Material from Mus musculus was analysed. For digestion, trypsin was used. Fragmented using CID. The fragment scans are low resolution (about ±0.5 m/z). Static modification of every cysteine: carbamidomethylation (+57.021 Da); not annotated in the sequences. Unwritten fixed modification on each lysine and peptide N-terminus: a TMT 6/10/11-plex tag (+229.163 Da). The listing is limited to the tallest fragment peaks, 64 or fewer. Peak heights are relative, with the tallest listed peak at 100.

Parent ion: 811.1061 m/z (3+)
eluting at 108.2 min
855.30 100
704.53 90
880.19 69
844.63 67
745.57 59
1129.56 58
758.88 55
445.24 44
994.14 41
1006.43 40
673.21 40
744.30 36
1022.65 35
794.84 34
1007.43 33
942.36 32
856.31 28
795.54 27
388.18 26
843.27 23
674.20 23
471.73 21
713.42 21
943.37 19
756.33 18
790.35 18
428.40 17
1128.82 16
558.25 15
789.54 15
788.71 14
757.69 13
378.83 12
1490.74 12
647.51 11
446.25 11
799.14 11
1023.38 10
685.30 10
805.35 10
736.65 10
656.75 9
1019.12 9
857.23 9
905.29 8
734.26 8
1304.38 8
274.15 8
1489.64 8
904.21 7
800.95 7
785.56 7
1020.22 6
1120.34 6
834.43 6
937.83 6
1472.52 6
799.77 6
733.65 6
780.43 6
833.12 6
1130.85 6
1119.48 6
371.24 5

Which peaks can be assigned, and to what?
855.30 -> b7+, 704.53 -> b13-H2O++, 880.19 -> b16++, 844.63 -> b15++, 745.57 -> y14++, 1129.56 -> b21++, 445.24 -> y4+, 994.14 -> b18++, 1006.43 -> y9+, 673.21 -> y6+, 744.30 -> y7+, 1022.65 -> b19++, 794.84 -> b14++, 1007.43 -> y9+ iso1, 942.36 -> b8+, 856.31 -> b7+ iso1, 388.18 -> y3+, 843.27 -> y8+, 674.20 -> y6+ iso1, 471.73 -> b8++, 713.42 -> b13++, 943.37 -> b8+ iso1, 756.33 -> b6+, 428.40 -> b7++, 558.25 -> y5+, 788.71 -> y15++, 378.83 -> b6++, 446.25 -> y4+ iso1, 685.30 -> b5+, 805.35 -> precursor-H2O+++, 656.75 -> b12++, 274.15 -> y2+, 1489.64 -> y14+, 937.83 -> b17++, 1119.48 -> y10+, 371.24 -> y3-NH3+

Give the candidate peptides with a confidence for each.
APSSLAVSPDGTLYVADLGNVR
ID confidence: 0.99